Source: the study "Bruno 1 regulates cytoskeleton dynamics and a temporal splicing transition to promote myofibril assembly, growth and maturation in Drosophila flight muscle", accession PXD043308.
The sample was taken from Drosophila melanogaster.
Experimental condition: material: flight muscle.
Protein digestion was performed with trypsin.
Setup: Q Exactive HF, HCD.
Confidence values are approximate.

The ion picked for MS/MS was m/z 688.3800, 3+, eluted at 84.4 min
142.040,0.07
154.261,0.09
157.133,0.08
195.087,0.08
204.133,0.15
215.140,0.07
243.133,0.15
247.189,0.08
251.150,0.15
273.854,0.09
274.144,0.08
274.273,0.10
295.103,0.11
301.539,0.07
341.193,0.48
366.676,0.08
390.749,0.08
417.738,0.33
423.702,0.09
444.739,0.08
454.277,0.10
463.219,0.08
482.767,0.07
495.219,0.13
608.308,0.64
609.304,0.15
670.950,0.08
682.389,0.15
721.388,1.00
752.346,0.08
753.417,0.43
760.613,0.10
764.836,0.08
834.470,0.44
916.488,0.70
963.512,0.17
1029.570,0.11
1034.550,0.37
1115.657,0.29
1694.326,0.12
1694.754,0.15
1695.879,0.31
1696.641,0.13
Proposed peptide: HLEDIIIEAIYADIIHGK
Probability: 99%
Intensity explained: 69%; Protein match: COP9 signalosome complex subunit 7 (CSN7, Q9V4S8); Taxon: Drosophila melanogaster; Observed mass: 2062.118 Da; Order not shown by the fragments: H1-L2, E3-D4, D13-I14, G17-K18
Fragment matches:
- b6, 721.39
- y8, 916.49
- b5, 608.31
- y3, 341.19
- b7, 834.47
- y7, 753.42
- b9, 1034.55
- b7^2, 417.74
- b8, 963.51
- y2, 204.13
- b2, 251.15
- y6, 682.39
- int LE, 243.13
- b4, 495.22
- y9, 1029.57
- y4, 454.28
- int HG, 195.09
- int IYAD, 463.22
- int LE-28, 215.14